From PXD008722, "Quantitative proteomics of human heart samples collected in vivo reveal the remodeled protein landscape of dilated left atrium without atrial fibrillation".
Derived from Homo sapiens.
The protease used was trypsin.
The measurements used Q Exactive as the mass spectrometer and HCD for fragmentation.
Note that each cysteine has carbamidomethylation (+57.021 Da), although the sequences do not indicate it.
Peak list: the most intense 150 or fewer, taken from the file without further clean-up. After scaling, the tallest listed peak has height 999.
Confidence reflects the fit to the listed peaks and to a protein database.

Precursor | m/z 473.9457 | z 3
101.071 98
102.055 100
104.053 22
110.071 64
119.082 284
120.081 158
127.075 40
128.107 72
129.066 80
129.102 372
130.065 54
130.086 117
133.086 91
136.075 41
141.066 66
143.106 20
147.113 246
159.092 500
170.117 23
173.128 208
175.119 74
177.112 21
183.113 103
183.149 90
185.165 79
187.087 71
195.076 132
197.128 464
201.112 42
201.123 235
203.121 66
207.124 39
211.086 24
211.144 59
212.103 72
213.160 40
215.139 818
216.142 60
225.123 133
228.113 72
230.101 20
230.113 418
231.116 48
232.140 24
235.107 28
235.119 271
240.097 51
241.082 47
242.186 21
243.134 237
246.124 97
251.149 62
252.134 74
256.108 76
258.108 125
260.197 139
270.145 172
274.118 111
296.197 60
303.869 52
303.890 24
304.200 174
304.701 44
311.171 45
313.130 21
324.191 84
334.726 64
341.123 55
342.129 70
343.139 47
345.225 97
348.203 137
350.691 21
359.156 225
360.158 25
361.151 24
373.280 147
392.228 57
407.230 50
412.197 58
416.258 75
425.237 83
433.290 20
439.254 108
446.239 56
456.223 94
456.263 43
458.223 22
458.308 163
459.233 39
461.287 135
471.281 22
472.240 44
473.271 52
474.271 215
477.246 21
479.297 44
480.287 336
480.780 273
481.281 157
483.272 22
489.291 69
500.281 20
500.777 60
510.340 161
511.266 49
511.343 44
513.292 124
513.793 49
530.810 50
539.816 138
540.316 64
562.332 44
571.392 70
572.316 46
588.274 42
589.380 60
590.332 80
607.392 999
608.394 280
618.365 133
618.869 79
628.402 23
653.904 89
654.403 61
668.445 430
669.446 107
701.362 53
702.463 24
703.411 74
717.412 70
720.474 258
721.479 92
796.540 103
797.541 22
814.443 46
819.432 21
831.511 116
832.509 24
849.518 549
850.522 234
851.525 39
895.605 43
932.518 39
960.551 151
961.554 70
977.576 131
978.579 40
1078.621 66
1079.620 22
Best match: ELVTQQ(deam)LPHLLK, confident, 98%
Mods: deamidation on Q6; Calculated mass: 1418.8133 Da; Error: +1.4 ppm; Intensity explained: 45%; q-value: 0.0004; Organism: Homo sapiens; Order not shown by the fragments: E1-L2
Annotation: 101.071 is immonium Q, 102.055 is a1, 110.071 is immonium H, 129.102 is y1-H2O, 130.086 is y1-NH3, 147.113 is y1, 215.139 is a2, 216.142 is a2 M+1, 225.123 is b2-H2O, 242.186 is y2-H2O, 243.134 is b2, 260.197 is y2, 304.200 is y5++, 304.701 is y5++ M+1, 324.191 is b3-H2O, 348.203 is int(LPH), 359.156 is int(TQQ(deam)), 360.158 is int(TQQ(deam)) M+1, 373.280 is y3, 425.237 is b4-H2O, 458.223 is int(VTQQ(deam)), 461.287 is int(LPHL), 472.240 is int(TQQ(deam)L), 477.246 is int(Q(deam)LPH), 480.780 is y8-NH3++, 481.281 is y8-NH3++ M+1, 489.291 is y8++, 510.340 is y4, 511.343 is y4 M+1, 530.810 is y9-H2O++, 539.816 is y9++, 540.316 is y9++ M+1, 607.392 is y5, 608.394 is y5 M+1, 720.474 is y6, 721.479 is y6 M+1, 849.518 is y7, 850.522 is y7 M+1, 851.525 is y7 M+2, 960.551 is y8-NH3, 961.554 is y8-NH3 M+1, 977.576 is y8, 978.579 is y8 M+1, 1078.621 is y9, 1079.620 is y9 M+1